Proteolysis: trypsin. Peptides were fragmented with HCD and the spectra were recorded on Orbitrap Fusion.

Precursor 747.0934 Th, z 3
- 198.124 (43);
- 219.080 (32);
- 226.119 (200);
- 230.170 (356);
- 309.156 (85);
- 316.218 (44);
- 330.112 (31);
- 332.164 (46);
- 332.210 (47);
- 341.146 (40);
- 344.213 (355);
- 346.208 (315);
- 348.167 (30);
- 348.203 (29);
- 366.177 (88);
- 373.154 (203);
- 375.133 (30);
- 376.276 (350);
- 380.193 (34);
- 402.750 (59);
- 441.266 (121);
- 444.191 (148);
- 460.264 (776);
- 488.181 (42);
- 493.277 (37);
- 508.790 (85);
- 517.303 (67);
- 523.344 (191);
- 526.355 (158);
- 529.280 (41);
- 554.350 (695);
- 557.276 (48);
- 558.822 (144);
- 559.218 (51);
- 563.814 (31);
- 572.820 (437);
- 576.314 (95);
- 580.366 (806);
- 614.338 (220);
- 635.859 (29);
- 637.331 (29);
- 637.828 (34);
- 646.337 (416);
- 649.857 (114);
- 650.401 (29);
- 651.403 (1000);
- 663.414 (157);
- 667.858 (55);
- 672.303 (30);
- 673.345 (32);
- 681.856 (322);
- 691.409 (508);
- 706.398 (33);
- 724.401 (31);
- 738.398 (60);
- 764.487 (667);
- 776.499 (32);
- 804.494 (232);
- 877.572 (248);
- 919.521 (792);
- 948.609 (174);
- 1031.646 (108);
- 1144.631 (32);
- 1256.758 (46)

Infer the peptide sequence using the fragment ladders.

Since the precursor at m/z 747.0934 has charge 3+, its neutral mass is 2238.258 Da.

In the y series, reading runs from the C-terminus and begins at water plus a proton (19.018):
y1 376.276: +357.258 = K(+229.16)
y2 523.344: +147.068 = F
y3 580.366: +57.022 = G
y4 651.403: +71.037 = A
y5 764.487: +113.084 = L/I
y6 877.572: +113.085 = L/I
y7 948.609: +71.037 = A
Last y ion to whole peptide (MH+): 1290.66 = an unread stretch

Reading the b ions from the N-terminus, with a proton (1.007) as the start:
b1 344.213: +343.206 = N with the terminal +229.16
b2 441.266: +97.053 = P
b3 554.350: +113.084 = L/I
b4 691.409: +137.059 = H
b5 804.494: +113.085 = L/I
b6 919.521: +115.027 = D
b8 1144.631: +225.110 = tentatively P + Q, order unknown

The complement of y 948.609 lies 147.03 from b 1144.631: M(+15.99)

So far the sequence reads [+229.1629]-NPLHLD[225.110 Da]M[+15.9949]ALLAGFK[+229.1629], with masses in place of the unread parts. Leu and Ile weigh the same, so both are written L.

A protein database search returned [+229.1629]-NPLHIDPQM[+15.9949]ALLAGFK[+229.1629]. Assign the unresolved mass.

PQ accounts for the 225.110 gap (calc. 225.111).
The peptide's calculated mass is 2238.260 Da.

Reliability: very high
Matched peaks: [(651.403, "y4"), (580.366, "y3"), (919.521, "b6"), (460.264, "b6(2+)"), (554.350, "b3"), (764.487, "y5"), (691.409, "b4"), (572.820, "b8(2+)"), (646.337, "b9(2+)"), (230.170, "tag ion"), (344.213, "b1"), (376.276, "y1"), (681.856, "b10(2+)"), (346.208, "b4(2+)"), (877.572, "y6"), (804.494, "b5"), (373.154, "internal-PQM[+15.9949]"), (226.119, "internal-PQ"), (523.344, "y2"), (948.609, "y7"), (526.355, "a3"), (663.414, "a4"), (444.191, "internal-PQM[+15.9949]A"), (441.266, "b2"), (1031.646, "y8-64"), (576.314, "internal-PLHID"), (366.177, "internal-HID"), (508.790, "b7(2+)"), (738.398, "b11(2+)"), (402.750, "b5(2+)"), (557.276, "internal-PQM[+15.9949]AL"), (1256.758, "y10-64"), (332.164, "internal-M[+15.9949]AL"), (316.218, "a1"), (198.124, "internal-PQ-28"), (488.181, "internal-DPQM[+15.9949]"), (341.146, "internal-DPQ"), (637.828, "b9-17(2+)"), (219.080, "internal-M[+15.9949]A"), (1144.631, "b8"), (776.499, "a5"), (673.345, "b10-17(2+)"), (563.814, "b8-18(2+)"), (348.203, "internal-PLH"), (637.331, "b9-18(2+)")]